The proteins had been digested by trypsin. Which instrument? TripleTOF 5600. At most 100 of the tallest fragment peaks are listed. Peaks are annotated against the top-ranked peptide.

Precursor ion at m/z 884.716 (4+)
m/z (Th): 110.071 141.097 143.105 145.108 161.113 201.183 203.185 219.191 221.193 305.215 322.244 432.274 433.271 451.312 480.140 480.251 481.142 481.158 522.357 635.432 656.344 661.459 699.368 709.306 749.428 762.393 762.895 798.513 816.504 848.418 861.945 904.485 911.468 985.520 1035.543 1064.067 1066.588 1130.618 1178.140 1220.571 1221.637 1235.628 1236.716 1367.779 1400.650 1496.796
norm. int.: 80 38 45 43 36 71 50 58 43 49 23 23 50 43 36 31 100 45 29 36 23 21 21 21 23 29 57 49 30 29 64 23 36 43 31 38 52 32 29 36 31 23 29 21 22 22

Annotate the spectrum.
mz,ion
110.071,Imm-H
305.215,cleaved tag
433.271,b1
451.312,y1
522.357,y2
635.432,y3
709.306,int(PGFFME)
762.895,b10²⁺
798.513,y4
816.504,b4
861.945,b12²⁺
911.468,b13²⁺
1035.543,b15²⁺
1064.067,b16²⁺
1066.588,y6
1235.628,b19²⁺

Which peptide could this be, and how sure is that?
(+304.21)-QVQRPGFFMEPTVFTGVEDHMYLAK(+304.21)
Estimated probability: 0.99

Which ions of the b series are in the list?
b1, b4, b10, b12, b13, b15, b16 and b19.

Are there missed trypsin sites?
None present.

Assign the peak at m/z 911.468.
For m/z 911.468, the assignment is b13²⁺: the first 13 residues (QVQRPGFFMEPTV), charge 2+.